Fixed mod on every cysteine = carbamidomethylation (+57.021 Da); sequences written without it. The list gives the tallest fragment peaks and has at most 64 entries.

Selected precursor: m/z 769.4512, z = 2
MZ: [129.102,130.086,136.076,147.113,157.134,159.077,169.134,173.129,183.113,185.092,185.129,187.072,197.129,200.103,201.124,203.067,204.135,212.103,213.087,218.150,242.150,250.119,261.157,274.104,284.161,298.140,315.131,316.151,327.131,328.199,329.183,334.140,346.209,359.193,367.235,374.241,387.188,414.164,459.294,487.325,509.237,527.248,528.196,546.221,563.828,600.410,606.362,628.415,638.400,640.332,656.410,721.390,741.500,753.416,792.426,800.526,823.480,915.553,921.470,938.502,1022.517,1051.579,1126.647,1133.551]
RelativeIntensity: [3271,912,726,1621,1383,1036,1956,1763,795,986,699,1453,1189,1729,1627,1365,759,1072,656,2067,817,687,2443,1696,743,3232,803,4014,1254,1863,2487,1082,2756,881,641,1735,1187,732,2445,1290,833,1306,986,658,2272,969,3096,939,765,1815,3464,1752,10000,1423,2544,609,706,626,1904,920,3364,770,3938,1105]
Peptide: KSPVPNDSIIIIGGK, probability 99%
Formula: C69H120N18O21
Precursor mass error: +0.2 ppm
Intensity explained: 23%
Bonds covered: 9 of 14
Protein: Phosphoribosylformylglycinamidine synthase (purL, D5RA32)
Protein positions: 441-455
Observed mass: 1536.888 Da
Order taken from the database: K1-V4, P5-N6, S8-I9
Matched peaks: 129.102 -> y1-H2O; 130.086 -> y1-NH3; 147.113 -> y1; 204.135 -> y2; 261.157 -> y3; 374.241 -> y4; 487.325 -> y5; 563.828 -> y11 2+; 600.410 -> y6; 800.526 -> y8; 915.553 -> y9; 921.470 -> b9-NH3; 938.502 -> b9; 1051.579 -> b10; 1126.647 -> y11
Further peaks fit a co-eluting peptide: LSDAQTEADFLQAK (2+), giving 201.124 -> b2; 218.150 -> y2; 316.151 -> b3; 346.209 -> y3; 387.188 -> b4; 459.294 -> y4; 606.362 -> y5; 721.390 -> y6; 792.426 -> y7; 1022.517 -> y9

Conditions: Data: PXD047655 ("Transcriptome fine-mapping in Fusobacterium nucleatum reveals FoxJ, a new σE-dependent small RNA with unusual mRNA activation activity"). The analysed material came from Fusobacterium nucleatum subsp. nucleatum ATCC 23726. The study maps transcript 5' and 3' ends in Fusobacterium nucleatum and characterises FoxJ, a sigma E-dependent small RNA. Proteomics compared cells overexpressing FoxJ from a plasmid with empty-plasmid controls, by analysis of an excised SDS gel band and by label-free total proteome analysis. Recorded for this sample: strain: ATCC 23726; material: cells; genome: NZ_CP028109.1. Proteolysis was carried out with trypsin. How were the spectra acquired? On Orbitrap Fusion, using HCD.